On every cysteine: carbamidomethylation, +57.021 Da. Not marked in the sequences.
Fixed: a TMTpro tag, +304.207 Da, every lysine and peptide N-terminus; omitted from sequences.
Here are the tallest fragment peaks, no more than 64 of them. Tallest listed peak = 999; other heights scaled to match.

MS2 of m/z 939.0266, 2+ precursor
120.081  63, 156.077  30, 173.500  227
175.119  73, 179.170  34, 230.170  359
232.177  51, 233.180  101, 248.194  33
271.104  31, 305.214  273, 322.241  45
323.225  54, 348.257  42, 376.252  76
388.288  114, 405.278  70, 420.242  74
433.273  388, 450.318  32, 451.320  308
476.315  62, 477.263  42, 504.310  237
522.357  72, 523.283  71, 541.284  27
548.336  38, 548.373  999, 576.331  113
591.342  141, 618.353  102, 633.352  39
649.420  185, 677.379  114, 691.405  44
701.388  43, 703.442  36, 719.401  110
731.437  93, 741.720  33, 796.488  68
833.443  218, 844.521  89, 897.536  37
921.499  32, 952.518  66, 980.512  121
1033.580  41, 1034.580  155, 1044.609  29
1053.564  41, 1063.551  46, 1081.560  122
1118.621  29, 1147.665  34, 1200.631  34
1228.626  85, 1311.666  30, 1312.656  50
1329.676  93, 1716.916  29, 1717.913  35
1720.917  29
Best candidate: QASQNFTFTPK (99%)
Formula: C73[13C]14H135N17[15N]4O24
Calculated monoisotopic mass: 1876.0340 Da
Error: +2.5 ppm
Matched intensity: 60%
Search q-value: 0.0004
Observed mass: 1876.039 Da
Identified fragments: 120.081 [Imm-F], 305.214 [intact tag], 405.278 [a1], 433.273 [b1], 451.320 [y1], 476.315 [a2], 504.310 [b2], 548.373 [y2], 591.342 [b3], 649.420 [y3], 691.405 [a4], 701.388 [b4-H2O], 719.401 [b4], 796.488 [y4], 833.443 [b5], 897.536 [y5], 952.518 [a6], 980.512 [b6], 1044.609 [y6], 1053.564 [a7], 1063.551 [b7-H2O], 1081.560 [b7], 1200.631 [a8], 1228.626 [b8], 1311.666 [b9-H2O], 1312.656 [b9-NH3], 1329.676 [b9]

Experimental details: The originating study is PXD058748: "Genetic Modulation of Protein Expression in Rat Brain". In terms of species, the sample is from Rattus norvegicus. Conditions of this sample: material: whole brain. The proteins had been digested by trypsin. Fragment spectra were generated by HCD and measured on Orbitrap Fusion.